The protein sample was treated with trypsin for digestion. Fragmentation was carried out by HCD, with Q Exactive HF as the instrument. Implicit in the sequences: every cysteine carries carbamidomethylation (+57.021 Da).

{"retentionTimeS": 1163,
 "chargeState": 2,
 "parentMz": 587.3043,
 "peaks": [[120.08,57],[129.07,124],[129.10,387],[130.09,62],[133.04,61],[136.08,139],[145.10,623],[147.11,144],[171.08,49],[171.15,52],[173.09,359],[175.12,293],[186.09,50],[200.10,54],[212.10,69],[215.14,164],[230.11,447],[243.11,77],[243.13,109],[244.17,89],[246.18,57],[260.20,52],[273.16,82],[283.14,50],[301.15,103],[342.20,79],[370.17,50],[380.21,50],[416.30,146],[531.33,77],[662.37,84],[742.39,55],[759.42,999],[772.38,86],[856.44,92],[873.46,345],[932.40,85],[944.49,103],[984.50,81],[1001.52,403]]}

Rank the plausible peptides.
TAGANPMDLKR
Conf.: secure

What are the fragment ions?
129.07  int AG
145.10  a2
173.09  b2
175.12  y1
186.09  int AN
200.10  int AGA
212.10  b3-H2O
230.11  b3
243.11  int GAN
273.16  a4
283.14  b4-H2O
301.15  b4
380.21  y6 2+
416.30  y3
531.33  y4
662.37  y5
742.39  y6-NH3
759.42  y6
856.44  y7-NH3
873.46  y7
944.49  y8
984.50  y9-NH3
1001.52  y9